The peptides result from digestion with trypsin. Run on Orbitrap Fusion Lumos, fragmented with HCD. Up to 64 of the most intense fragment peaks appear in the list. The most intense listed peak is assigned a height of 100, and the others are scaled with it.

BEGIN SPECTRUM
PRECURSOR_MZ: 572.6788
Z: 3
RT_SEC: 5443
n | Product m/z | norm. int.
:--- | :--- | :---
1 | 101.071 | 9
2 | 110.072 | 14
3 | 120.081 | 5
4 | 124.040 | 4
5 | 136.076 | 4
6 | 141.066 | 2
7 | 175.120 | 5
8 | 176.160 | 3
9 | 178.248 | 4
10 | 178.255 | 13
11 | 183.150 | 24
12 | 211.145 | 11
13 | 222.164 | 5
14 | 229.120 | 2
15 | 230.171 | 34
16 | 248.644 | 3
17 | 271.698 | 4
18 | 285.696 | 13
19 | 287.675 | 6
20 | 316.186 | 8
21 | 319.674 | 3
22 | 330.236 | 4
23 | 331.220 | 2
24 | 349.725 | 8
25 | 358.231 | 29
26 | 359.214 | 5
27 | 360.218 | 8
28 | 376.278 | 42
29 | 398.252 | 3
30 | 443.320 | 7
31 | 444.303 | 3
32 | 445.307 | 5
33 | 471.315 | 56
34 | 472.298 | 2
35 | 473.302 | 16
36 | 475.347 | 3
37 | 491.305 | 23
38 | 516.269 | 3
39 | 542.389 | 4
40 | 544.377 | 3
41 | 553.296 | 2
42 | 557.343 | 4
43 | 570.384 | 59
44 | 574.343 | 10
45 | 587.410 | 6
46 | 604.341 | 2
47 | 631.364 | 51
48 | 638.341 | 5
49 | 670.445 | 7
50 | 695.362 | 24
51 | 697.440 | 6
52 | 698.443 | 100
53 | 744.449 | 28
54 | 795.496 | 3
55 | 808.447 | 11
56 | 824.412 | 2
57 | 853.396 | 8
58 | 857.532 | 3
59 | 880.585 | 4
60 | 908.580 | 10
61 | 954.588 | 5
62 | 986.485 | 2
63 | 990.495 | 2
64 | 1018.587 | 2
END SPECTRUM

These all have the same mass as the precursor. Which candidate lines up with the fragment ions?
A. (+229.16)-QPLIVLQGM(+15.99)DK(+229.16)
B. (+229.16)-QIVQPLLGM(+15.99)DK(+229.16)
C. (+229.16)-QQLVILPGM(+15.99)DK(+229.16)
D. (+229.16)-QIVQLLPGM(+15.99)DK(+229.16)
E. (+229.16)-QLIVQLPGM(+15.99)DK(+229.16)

Which one? B, (+229.16)-QIVQPLLGM(+15.99)DK(+229.16).

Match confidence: 0.99
Matched peaks: 101.07 = immonium Q, 183.15 = int. PL-CO, 211.15 = int. PL, 230.17 = tag ion, 287.68 = y3-CH4SO(2+), 319.67 = y3(2+), 330.24 = a1, 358.23 = b1, 376.28 = y1, 443.32 = a2, 471.32 = b2, 491.31 = y2, 542.39 = a3, 570.38 = b3, 574.34 = y3-CH4SO, 631.36 = y4-CH4SO, 638.34 = y3, 670.45 = a4, 695.36 = y4, 698.44 = b4, 744.45 = y5-CH4SO, 795.50 = b5, 808.45 = y5, 857.53 = y6-CH4SO, 880.59 = a6, 908.58 = b6, 954.59 = y7-CH4SO, 1018.59 = y7